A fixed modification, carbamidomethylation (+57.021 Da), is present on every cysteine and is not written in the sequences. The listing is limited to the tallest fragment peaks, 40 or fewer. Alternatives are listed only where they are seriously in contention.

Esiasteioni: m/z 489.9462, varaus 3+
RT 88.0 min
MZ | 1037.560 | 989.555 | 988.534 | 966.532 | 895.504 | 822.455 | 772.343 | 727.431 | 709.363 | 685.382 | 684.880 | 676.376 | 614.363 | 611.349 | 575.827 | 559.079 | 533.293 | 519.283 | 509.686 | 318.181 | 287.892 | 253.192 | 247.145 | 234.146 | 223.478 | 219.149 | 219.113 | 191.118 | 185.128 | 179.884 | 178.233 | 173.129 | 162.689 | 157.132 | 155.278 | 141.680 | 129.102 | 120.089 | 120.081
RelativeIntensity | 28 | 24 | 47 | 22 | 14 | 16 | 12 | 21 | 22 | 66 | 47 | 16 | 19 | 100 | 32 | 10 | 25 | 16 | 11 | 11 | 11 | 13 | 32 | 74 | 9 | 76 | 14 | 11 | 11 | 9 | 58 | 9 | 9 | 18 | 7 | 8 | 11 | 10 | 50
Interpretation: unassigned
Neutral mass: 1466.817 Da

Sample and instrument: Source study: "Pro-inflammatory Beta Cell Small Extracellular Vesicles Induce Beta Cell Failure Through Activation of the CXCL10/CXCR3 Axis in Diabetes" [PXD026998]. The sample analysed here came from Mus musculus. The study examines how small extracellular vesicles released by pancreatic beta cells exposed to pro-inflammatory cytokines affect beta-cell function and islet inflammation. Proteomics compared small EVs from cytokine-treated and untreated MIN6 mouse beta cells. The sample: strain: MIN6; material: small extracellular vesicles from beta cells. Enzymatic digestion was performed using trypsin. How were the spectra acquired? On Orbitrap Fusion Lumos, using HCD.